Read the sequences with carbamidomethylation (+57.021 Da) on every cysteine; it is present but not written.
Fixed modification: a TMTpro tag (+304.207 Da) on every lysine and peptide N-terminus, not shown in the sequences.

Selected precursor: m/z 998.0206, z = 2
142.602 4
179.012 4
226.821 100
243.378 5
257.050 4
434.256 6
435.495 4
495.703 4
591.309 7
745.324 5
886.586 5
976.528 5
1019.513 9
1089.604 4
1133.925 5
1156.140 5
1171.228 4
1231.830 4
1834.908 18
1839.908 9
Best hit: EQSVIDLWESLSER
Conf.: 90%
Next best: none close
Formula: C81[13C]7H140N20[15N]2O30
Precursor mass error: -0.7 ppm
Share of listed intensity explained: 15%
Backbone bonds with an ion: 4 of 13
Protein match: Cell wall-binding protein associated metalloendopeptidase (Bd0398, Q6MQR2)
Location: 186-199
Observed mass: 1994.027 Da
Annotated peaks: 591.31 y5, 1019.51 y8, 434.26 b1, 976.53 b6, 1089.60 b7

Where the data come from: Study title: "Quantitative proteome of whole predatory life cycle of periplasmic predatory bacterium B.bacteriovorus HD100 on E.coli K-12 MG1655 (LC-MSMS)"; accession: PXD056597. Sample organism: Bdellovibrio bacteriovorus HD100. Experimental condition: strain: HD100 and K-12 MG1655; material: cell pellet; genotype: wild type; medium: Ca/HEPES buffer. Peptides were generated by digestion with trypsin. The experiment used Orbitrap Fusion Lumos as its mass spectrometer.